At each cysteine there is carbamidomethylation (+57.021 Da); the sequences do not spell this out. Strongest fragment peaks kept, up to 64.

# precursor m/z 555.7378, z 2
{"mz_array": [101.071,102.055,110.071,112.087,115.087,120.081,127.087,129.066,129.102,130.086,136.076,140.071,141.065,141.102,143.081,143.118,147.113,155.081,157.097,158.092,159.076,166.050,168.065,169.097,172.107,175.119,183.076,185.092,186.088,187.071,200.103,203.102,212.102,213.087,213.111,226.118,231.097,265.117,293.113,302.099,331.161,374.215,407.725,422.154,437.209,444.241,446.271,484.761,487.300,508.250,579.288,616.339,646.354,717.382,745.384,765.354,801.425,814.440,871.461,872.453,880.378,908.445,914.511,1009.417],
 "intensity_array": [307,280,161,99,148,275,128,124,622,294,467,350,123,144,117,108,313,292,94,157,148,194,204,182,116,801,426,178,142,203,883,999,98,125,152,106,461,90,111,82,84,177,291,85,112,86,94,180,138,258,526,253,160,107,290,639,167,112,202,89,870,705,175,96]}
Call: TEDGEAAFDR (prob. 0.99)
Calculated mass: 1109.4625 Da
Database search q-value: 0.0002
Source protein: Coatomer subunit epsilon (D9Q98_003554, A0A9D4TT10)
Position in protein: 271-280
Neutral mass: 1109.461 Da
What each peak is: 203.102 -> a2, 880.378 -> y8, 175.119 -> y1, 765.354 -> y7, 579.288 -> y5, 231.097 -> b2, 102.055 -> imm E, 120.081 -> imm F, 508.250 -> y4, 158.092 -> y1-NH3, 213.087 -> b2-H2O, 437.209 -> y3, 112.087 -> imm R-NH3, 1009.417 -> y9, 302.099 -> EDG internal

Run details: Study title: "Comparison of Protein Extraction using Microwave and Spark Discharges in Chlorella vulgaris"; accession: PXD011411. The origin of the sample is Chlorella vulgaris. The study compares protein extraction from the green alga Chlorella vulgaris by classical microwave treatment and by a self-developed spark discharge (plasma), and looks at protein modifications to judge which method is gentler. Proteins were recovered from the supernatant and the pellet, processed either directly after treatment or after 2 h incubation on ice. Proteolysis: trypsin. Tandem mass spectra were obtained on Q Exactive by means of HCD fragmentation.